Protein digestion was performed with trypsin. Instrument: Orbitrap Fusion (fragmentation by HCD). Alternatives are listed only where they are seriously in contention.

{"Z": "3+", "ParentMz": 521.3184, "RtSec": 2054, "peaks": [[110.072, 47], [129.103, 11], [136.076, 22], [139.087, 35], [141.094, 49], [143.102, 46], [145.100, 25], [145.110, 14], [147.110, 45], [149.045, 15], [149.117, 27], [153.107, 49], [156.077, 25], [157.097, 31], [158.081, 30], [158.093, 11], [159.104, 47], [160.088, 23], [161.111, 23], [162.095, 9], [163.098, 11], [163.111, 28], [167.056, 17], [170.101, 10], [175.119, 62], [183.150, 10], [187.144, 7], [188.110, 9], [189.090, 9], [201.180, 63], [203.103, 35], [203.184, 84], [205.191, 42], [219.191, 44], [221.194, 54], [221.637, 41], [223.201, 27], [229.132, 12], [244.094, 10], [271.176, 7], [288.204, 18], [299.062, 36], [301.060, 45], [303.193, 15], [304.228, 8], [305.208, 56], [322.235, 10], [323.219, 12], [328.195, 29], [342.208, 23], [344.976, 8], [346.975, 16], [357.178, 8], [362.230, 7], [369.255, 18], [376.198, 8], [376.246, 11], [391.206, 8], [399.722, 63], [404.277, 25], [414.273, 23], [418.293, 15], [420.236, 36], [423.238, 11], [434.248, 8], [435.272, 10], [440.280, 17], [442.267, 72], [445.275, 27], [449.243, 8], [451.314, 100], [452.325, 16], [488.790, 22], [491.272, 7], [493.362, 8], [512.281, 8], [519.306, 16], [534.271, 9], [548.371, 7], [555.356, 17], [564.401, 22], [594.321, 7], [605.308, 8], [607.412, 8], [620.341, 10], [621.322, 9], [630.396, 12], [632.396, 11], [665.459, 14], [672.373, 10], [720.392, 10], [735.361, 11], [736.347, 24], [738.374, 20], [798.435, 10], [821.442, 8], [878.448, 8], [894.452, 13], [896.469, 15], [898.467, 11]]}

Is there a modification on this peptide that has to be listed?
The answer is yes: an iTRAQ 8-plex tag on the N-terminus and an iTRAQ 8-plex tag on K8.

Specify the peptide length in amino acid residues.
Residues: 8.

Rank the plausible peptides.
#1 [+304.2054]-HLQDVTLK[+304.2054] (98%)

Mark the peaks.
110.072  Imm-H
221.637  b1^2
342.208  b3^2
391.206  b4-NH3^2
399.722  b4^2
414.273  a1
440.280  y5^2
442.267  b1
451.314  y1
491.272  b6-NH3^2
555.356  b2
564.401  y2
665.459  y3
798.435  b4

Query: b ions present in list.
b1, b2, b3 and b4.